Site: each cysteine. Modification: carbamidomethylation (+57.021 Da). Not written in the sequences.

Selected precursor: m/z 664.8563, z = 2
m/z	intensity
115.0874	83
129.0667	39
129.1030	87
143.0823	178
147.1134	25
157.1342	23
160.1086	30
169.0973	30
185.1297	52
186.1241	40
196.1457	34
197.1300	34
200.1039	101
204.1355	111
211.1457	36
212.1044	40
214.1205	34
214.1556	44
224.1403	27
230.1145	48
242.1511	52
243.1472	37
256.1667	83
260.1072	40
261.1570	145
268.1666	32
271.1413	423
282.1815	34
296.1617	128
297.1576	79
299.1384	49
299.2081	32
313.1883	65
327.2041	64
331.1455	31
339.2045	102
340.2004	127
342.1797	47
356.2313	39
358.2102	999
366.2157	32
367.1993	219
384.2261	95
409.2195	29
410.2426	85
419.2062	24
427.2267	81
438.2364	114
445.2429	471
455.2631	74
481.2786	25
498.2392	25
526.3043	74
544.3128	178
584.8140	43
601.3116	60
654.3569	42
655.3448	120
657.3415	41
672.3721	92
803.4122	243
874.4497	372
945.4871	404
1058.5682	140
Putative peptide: AAQLAAMQVSPGGK [near certain, 99%]
Elemental formula: C56H97N17O18S
Precursor error: +4.7 ppm
Explained intensity: 83%
Cleavages seen: 12 of 13
Neutral mass: 1327.698 Da
Peak identities: a2 at 115.0874; y1-H2O at 129.1030; b2 at 143.0823; y1 at 147.1134; internal-LA-CO at 157.1342; internal-LA at 185.1297; y2-H2O at 186.1241; internal-AQ at 200.1039; y2 at 204.1355; internal-PGG at 212.1044; internal-QL-CO at 214.1556; internal-QL at 242.1511; a3 at 243.1472; internal-LAA at 256.1667; internal-MQ at 260.1072; y3 at 261.1570; b3 at 271.1413; internal-SPGG at 299.1384; internal-AQL at 313.1883; internal-AMQ at 331.1455; y4-H2O at 340.2004; a4 at 356.2313; y4 at 358.2102; b4-H2O at 366.2157; b4-NH3 at 367.1993; b4 at 384.2261; b5-NH3 at 438.2364; y5 at 445.2429; b5 at 455.2631; b6 at 526.3043; y6 at 544.3128; y12-H2O++ at 584.8140; y7-H2O at 654.3569; y7-NH3 at 655.3448; b7 at 657.3415; y7 at 672.3721; y8 at 803.4122; y9 at 874.4497; y10 at 945.4871; y11 at 1058.5682

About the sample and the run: Sample origin: Homo sapiens. Fragmentation was done with HCD.